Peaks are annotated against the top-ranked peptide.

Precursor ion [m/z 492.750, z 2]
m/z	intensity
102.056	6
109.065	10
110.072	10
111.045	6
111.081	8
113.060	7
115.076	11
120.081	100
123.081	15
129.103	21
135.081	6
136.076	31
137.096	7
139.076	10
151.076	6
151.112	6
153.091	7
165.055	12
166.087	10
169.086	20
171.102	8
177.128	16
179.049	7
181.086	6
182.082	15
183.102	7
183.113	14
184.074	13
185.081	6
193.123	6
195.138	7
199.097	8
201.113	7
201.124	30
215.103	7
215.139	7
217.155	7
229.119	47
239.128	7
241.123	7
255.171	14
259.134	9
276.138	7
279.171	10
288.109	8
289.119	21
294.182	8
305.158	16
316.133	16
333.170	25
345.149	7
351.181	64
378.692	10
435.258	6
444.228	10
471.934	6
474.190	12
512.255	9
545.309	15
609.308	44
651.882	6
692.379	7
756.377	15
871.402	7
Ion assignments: 166.087: y1+ | 294.182: y2+ | 512.255: y4+ | 609.308: y5+ | 305.158: y5++ | 756.377: y6+ | 378.692: y6++ | 871.402: y7+ | 229.119: b2+ | 545.309: y5-CH4SO+ | 692.379: y6-CH4SO+ | 201.124: a2+ | 316.133: PAM[Oxidation] internal | 444.228: PAM[Oxidation]K internal | 120.081: immonium F
First choice: LDFPAM[Oxidation]KF - 99%
Formula: C47H69N9O12S | Calculated monoisotopic mass: 983.4786 Da | Matched intensity: 38% | Bonds covered: 6 of 7 | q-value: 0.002 | Protein: Lactoylglutathione lyase (Glo1, Q9CPU0) | Protein's organism: Mus musculus | Observed mass: 983.485 Da

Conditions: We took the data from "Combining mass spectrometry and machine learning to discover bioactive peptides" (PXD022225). Derived from Mus musculus. Experimental condition: material: brain; strain: C57BL/KS; genotype: Lepr db/+; health: lean control; time: age 15 weeks. The peptides were not produced by a protease digestion step. Fragmentation technique: HCD.